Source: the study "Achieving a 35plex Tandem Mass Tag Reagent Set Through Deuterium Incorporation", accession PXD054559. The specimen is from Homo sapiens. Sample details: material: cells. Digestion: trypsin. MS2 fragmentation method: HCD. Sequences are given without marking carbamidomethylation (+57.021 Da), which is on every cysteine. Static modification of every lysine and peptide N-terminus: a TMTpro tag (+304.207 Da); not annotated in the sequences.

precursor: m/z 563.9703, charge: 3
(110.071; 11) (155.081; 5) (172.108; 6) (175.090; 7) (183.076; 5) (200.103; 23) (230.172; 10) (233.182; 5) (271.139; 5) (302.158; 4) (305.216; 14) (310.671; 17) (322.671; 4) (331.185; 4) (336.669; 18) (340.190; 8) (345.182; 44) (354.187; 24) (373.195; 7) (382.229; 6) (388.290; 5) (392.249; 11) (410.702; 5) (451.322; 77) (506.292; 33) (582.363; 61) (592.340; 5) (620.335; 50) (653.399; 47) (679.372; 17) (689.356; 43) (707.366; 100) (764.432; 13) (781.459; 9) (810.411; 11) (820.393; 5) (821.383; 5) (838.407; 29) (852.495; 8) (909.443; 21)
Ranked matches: {"SNNSMAQAMK": 0.99}
Monoisotopic mass: 1688.8835 Da
Mass error: +3.3 ppm
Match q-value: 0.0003
From protein: Charged multivesicular body protein 2a (CHMP2A, O43633)
Location: 95-104
Order not shown by the fragments: none
Ions assigned:
| m/z | ion |
|---|---|
| 172.108 | int(AQ-CO) |
| 200.103 | int(AQ) |
| 271.139 | int(AQA) |
| 305.216 | cleaved tag |
| 392.249 | b1 |
| 451.322 | y1 |
| 506.292 | b2 |
| 582.363 | y2 |
| 592.340 | a3 |
| 620.335 | b3 |
| 653.399 | y3 |
| 679.372 | a4 |
| 689.356 | b4-H2O |
| 707.366 | b4 |
| 764.432 | y4-NH3 |
| 781.459 | y4 |
| 810.411 | a5 |
| 820.393 | b5-H2O |
| 821.383 | b5-NH3 |
| 838.407 | b5 |
| 852.495 | y5 |
| 909.443 | b6 |